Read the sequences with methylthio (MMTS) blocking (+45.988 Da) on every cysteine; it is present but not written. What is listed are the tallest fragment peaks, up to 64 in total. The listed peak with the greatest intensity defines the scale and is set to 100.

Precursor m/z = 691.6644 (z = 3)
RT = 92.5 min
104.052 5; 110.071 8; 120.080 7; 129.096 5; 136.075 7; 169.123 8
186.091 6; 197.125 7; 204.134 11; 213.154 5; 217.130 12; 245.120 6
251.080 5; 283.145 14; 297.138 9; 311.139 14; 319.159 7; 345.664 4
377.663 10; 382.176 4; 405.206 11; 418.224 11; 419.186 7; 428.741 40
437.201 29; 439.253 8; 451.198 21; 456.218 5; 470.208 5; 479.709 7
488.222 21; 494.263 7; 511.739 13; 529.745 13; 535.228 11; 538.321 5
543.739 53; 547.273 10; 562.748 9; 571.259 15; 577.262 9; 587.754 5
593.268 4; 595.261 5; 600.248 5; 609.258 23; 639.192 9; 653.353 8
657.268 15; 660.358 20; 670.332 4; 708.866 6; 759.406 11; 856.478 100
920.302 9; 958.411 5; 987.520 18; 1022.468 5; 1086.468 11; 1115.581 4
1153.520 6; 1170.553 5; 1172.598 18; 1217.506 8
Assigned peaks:
204.134,y2 +GK
319.159,y3 +D
547.273,y5 +EV
660.358,y6 +L
856.478,y8 +PV
428.741,y8++
987.520,y9 +M
494.263,y9++
1115.581,y10 +Q
1172.598,y11 +G
708.866,y13++ +PF
657.268,b5
377.663,b6++ +P
451.198,b7++ +F
958.411,b8 +G
479.709,b8++
1086.468,b9 +Q
543.739,b9++
1217.506,b10 +M
609.258,b10++
593.268,b5-CH4SO
1022.468,b9-CH4SO
535.228,b9-NH3++
600.248,b10-H2O++
670.332,precursor-CH4SO+++
439.253,int. PVLE
538.321,int. PVLEV
653.353,int. PVLEVD
104.052,M immonium
110.071,H immonium
120.080,F immonium
Hits:
1. HKDEM(ox)PFGQMPVLEVDGK - 0.99
Modified residues: oxidation on M5
Elemental formula: C90H141N23O29S2
Explained intensity: 61%
Backbone bonds with an ion: 10 of 17
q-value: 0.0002
Observed mass: 2071.971 Da
Residues whose order the peaks leave open: H1-M5, P11-V12, E14-V15, G17-K18

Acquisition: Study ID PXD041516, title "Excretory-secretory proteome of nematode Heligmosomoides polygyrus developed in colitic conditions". The sample derives from Heligmosomoides polygyrus bakeri. Conditions of this sample: material: excretory-secretory products; time: L4 stage (6 days post infection). Enzyme: trypsin. Analysis was carried out on LTQ Orbitrap Elite.